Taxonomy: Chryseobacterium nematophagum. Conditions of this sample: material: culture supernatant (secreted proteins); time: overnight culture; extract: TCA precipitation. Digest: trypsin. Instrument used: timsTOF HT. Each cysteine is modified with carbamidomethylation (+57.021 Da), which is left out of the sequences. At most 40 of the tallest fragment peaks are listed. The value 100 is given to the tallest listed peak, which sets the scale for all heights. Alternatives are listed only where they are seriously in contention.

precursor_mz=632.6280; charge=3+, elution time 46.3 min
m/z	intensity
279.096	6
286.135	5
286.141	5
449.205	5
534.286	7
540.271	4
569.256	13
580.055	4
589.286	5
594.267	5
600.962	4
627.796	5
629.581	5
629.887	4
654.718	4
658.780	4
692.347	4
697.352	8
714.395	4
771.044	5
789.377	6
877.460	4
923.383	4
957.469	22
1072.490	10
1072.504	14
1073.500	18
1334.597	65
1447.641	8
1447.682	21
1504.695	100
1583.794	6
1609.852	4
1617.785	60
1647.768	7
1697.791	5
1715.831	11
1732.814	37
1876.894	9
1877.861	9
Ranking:
  YDLGLFDDPYKYGDSK	0.99
Elemental formula: C88H122N18O29 | Calculated mass: 1894.8625 Da | Share of listed intensity explained: 68% | Bond coverage: 10 of 15 | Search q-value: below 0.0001 | Precursor neutral mass: 1894.862 Da | Order taken from the database: P9-Y10, Y12-K16
Identified fragments:
279.096	6	b2
286.135	5	?
286.141	5	int DLG
449.205	5	b4
534.286	7	?
540.271	4	?
569.256	13	y5
580.055	4	?
589.286	5	?
594.267	5	y10++
600.962	4	?
627.796	5	?
629.581	5	?
629.887	4	?
654.718	4	?
658.780	4	?
692.347	4	?
697.352	8	y6
714.395	4	?
771.044	5	?
789.377	6	?
877.460	4	?
923.383	4	?
957.469	22	y8
1072.490	10	y9
1072.504	14	?
1073.500	18	?
1334.597	65	y11
1447.641	8	?
1447.682	21	y12
1504.695	100	y13
1583.794	6	?
1609.852	4	?
1617.785	60	y14
1647.768	7	?
1697.791	5	?
1715.831	11	?
1732.814	37	y15
1876.894	9	?
1877.861	9	?